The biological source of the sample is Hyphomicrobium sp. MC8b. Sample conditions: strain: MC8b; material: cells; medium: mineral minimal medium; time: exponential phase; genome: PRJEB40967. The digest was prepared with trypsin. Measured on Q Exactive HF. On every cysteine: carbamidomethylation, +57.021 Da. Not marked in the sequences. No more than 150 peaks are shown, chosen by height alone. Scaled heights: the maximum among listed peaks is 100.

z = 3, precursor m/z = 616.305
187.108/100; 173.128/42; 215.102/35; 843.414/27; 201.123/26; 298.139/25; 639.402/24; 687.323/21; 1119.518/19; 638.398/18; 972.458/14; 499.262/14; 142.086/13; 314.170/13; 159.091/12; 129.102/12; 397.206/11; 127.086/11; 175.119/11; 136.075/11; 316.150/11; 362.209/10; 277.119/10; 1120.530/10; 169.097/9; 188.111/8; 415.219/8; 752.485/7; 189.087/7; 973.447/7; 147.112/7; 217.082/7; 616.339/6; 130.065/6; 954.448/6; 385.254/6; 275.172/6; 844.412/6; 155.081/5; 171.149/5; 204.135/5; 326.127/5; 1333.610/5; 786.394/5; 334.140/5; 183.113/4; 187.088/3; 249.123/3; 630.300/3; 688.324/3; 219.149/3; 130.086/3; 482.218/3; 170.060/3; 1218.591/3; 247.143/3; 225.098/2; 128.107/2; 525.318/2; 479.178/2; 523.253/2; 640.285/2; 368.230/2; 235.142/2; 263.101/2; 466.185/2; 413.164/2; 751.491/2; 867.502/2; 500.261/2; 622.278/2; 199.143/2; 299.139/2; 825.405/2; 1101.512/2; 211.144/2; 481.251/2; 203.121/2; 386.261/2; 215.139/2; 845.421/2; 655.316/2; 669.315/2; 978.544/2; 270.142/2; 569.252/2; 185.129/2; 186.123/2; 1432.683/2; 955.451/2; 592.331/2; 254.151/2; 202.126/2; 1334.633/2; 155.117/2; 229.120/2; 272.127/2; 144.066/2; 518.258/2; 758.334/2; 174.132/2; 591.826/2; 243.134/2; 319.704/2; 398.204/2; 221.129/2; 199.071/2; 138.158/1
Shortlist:
1. DVTVVDVFEGVGMHSAGK [firm, 99%]
PTMs: none; Chemical formula: C80H127N21O27S; Theoretical neutral mass: 1845.8931 Da; Bonds covered: 16 of 17; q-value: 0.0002; Source protein: Dihydroxy-acid dehydratase (ilvD, N0B241); Location: 164-181; Precursor neutral mass: 1845.893 Da; Residues whose order the peaks leave open: D1-V2
Identified fragments:
147.112	y1
204.135	y2
275.172	y3
362.209	y4
499.262	y5
630.300	y6
687.323	y7
786.394	y8
843.414	y9
972.458	y10
1119.518	y11
1218.591	y12
1333.610	y13
1432.683	y14
215.102	b2
316.150	b3
415.219	b4
129.102	y1-H2O
130.086	y1-NH3
186.123	y2-H2O
481.251	y5-H2O
669.315	y7-H2O
825.405	y9-H2O
954.448	y10-H2O
1101.512	y11-H2O
298.139	b3-H2O
397.206	b4-H2O
187.108	a2
171.149	int(VV-CO)
173.128	int(VT-CO)
183.113	int(VT-H2O)
199.143	int(VV)
201.123	int(VT)
219.149	int(VF-CO)
225.098	int(HS)
247.143	int(VF)
249.123	int(FE-CO)
277.119	int(FE)
314.170	int(VVD)
326.127	int(GMH)
334.140	int(FEG)
174.132	int(VT-CO)+i
188.111	a2+i
202.126	int(VT)+i
500.261	y5+i
688.324	y7+i
844.412	y9+i
845.421	y9+2i
955.451	y10-H2O+i
1120.530	y11+i